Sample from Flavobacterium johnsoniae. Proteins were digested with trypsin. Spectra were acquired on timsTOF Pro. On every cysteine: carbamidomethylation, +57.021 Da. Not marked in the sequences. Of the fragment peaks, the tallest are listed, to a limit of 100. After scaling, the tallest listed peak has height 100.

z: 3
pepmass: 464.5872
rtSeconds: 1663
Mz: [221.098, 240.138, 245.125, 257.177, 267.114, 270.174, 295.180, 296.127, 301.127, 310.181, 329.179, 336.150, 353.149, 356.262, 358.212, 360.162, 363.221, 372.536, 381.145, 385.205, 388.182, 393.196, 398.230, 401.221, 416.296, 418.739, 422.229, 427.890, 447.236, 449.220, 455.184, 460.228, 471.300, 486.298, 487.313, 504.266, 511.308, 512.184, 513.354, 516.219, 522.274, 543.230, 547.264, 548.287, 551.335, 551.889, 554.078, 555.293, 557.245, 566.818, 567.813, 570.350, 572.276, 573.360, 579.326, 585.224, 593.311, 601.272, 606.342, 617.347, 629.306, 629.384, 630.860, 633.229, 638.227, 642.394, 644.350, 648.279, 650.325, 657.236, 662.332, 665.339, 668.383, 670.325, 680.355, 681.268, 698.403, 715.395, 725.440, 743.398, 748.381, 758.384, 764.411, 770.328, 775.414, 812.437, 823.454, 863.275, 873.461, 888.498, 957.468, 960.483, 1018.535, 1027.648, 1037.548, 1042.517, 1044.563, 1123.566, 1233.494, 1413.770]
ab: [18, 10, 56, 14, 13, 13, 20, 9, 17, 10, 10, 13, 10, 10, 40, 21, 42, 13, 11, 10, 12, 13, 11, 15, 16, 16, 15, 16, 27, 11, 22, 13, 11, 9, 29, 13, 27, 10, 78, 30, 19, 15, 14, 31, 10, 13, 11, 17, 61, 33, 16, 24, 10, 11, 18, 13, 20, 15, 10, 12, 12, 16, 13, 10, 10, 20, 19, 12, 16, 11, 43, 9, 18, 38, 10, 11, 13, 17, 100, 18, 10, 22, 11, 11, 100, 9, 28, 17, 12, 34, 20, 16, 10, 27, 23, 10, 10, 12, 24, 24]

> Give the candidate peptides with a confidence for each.
MKPFILNTHYK
Assignment confidence: near certain, 99%
Runners-up: nothing close

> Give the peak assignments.
310.181 [y2], 447.236 [y3], 548.287 [y4], 662.332 [y5], 775.414 [y6], 888.498 [y7], 566.818 [y9++], 630.860 [y10++], 504.266 [b4], 617.347 [b5], 758.384 [y6-NH3], 1018.535 [y8-NH3]

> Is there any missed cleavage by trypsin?
No.

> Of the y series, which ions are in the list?
y2, y3, y4, y5, y6, y7, y9 and y10.

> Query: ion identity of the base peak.
The m/z 775.414 peak is y6, meaning the last 6 residues (LNTHYK), charge 1+.